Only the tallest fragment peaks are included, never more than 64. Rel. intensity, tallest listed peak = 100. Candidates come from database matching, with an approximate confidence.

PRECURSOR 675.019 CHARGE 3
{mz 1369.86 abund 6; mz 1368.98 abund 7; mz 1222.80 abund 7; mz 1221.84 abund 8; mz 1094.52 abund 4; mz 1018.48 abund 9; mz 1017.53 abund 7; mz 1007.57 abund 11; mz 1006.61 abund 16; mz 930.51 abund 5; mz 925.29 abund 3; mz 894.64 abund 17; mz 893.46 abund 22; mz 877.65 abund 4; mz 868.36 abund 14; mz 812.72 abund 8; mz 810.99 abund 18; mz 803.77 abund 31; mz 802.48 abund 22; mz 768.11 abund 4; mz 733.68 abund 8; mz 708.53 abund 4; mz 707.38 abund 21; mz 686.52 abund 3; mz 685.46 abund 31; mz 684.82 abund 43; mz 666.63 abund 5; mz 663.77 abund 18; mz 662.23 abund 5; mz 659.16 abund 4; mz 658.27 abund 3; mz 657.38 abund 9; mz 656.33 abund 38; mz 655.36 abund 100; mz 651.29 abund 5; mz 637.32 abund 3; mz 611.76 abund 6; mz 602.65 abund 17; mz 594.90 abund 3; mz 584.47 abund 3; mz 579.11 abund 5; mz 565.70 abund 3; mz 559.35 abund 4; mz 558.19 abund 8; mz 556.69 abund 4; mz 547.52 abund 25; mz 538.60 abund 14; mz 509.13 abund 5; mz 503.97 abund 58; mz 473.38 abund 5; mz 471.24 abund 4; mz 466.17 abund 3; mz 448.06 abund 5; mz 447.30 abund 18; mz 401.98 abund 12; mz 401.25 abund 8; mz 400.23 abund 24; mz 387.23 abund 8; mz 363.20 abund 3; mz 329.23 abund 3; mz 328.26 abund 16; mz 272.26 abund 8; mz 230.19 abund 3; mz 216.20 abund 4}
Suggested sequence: (+229.16)-YWQWLSQFPSAPQR [0.99]
Modified residues: a TMT 6/10/11-plex tag on the N-terminus; Formula: C94[13C]4H136N23[15N]O23; Monoisotopic mass: 2022.0315 Da; Backbone bonds with an ion: 9 of 13; From protein: E3 ubiquitin-protein ligase (PAPYR_3188, A0ABQ8UN07); Stretches of unproven order: Y1-Q3, P12-R14
Assigned peaks: {"655.36": "y6", "503.97": "b5++", "684.82": "b8++", "656.33": "y6 isotope", "803.77": "b11-H2O++", "547.52": "b6++", "400.23": "y3", "893.46": "b4", "802.48": "y7", "707.38": "b3", "447.30": "b4++", "1006.61": "b5", "328.26": "y6++", "401.98": "y7++", "1007.57": "b5 isotope", "812.72": "b11++", "733.68": "b9++", "558.19": "y5", "401.25": "y3 isotope", "1017.53": "y9", "930.51": "y8", "708.53": "b3 isotope", "559.35": "y5 isotope", "471.24": "y4", "637.32": "y6-H2O"}

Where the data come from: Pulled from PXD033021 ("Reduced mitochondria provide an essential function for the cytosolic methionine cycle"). Sample origin: Paratrimastix pyriformis. Experimental condition: material: cells; tmt channels: differential centrifugation subcellular fractions (LOPIT). Protein digestion was performed with trypsin. These are CID spectra acquired on Orbitrap Fusion. Fragments were measured at unit resolution, so match them within 0.5 m/z.